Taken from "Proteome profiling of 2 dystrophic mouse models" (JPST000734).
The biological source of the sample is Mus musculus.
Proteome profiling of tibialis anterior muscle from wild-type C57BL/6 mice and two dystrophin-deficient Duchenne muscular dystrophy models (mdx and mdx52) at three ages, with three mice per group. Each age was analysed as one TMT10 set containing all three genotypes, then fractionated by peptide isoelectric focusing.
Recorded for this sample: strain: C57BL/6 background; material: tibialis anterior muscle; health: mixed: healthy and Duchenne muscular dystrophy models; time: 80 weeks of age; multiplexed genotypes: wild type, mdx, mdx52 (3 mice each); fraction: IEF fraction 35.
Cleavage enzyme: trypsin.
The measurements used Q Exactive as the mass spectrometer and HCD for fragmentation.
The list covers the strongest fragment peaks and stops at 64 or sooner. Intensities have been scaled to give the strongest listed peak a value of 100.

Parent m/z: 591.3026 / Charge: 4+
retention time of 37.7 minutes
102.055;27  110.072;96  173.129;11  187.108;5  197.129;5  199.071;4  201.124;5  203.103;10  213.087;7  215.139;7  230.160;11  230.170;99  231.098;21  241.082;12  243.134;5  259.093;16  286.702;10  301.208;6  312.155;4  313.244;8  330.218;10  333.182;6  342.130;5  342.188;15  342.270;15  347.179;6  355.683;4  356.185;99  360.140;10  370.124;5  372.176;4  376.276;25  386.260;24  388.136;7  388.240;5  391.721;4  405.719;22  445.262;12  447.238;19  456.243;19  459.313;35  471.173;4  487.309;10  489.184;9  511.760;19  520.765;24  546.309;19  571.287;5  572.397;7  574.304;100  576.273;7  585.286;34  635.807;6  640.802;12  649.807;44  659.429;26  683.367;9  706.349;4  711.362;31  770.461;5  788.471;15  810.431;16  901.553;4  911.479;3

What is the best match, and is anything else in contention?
{"[+229.1629]-ASGEHVTEEEIESLMK[+229.1629]D": "99%"}

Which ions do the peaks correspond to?
102.055 imm(E); 110.072 imm(H); 173.129 internal-VT-CO; 201.124 internal-VT; 203.103 internal-TE-CO; 213.087 internal-TE-H2O; 215.139 internal-EI-CO; 230.170 whole tag; 231.098 internal-TE; 241.082 internal-EE-H2O; 243.134 internal-EI; 259.093 internal-EE; 301.208 b_1; 342.130 internal-TEE-H2O; 347.179 b_5-H2O 2+; 356.185 b_5 2+; 360.140 internal-TEE; 370.124 internal-EEE-H2O; 372.176 internal-EEI; 388.136 internal-EEE; 388.240 b_2; 405.719 b_6 2+; 445.262 b_3; 447.238 b_7-H2O 2+; 456.243 b_7 2+; 489.184 internal-TEEE; 511.760 b_8-H2O 2+; 520.765 b_8 2+; 546.309 a_4; 574.304 b_4; 585.286 b_9 2+; 640.802 b_10-H2O 2+; 649.807 b_10 2+; 683.367 a_5; 706.349 b_11 2+; 711.362 b_5; 810.431 b_6; 911.479 b_7

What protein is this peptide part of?
Troponin C, skeletal muscle (Tnnc2, P20801), residues 122 to 138.

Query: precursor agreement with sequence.
Against the calculated m/z of 591.3017, the error is +1.6 ppm.

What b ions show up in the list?
b1, b2, b3, b4, b5, b6, b7, b8, b9, b10 and b11.